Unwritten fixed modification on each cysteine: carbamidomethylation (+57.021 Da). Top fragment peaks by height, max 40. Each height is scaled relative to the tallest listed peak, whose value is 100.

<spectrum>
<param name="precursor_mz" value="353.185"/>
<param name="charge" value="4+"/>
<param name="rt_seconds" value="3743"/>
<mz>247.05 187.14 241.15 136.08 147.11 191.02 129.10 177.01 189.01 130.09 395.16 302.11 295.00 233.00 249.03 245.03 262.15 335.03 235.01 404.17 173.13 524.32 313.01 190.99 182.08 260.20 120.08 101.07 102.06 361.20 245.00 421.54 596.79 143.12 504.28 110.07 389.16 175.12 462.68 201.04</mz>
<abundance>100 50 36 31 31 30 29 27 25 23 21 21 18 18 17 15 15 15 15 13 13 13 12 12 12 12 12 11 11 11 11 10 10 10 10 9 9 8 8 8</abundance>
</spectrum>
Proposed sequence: LNEHDHQYLIK
Match probability: 90%
Alternatives: none in contention
Modified residues: none
Matched intensity: 27%
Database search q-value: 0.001
Organism: Saccharomyces cerevisiae
Observed mass: 1408.711 Da
Order taken from the database: L1-Y8
Matched peaks:
- 147.11: y1
- 260.20: y2
- 187.14: y3++
- 129.10: y1-H2O
- 130.09: y1-NH3
- 101.07: imm Q
- 102.06: imm E
- 110.07: imm H
- 136.08: imm Y

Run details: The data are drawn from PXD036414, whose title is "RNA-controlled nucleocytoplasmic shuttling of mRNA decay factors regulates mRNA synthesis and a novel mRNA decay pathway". The sample was taken from Saccharomyces cerevisiae. Recorded for this sample: treatment: anti-FLAG pull-down (bait Xrn1-FLAG); extract: SDS-PAGE in-gel tryptic digest. The enzyme used for digestion was trypsin. Run on Q Exactive, fragmented with HCD.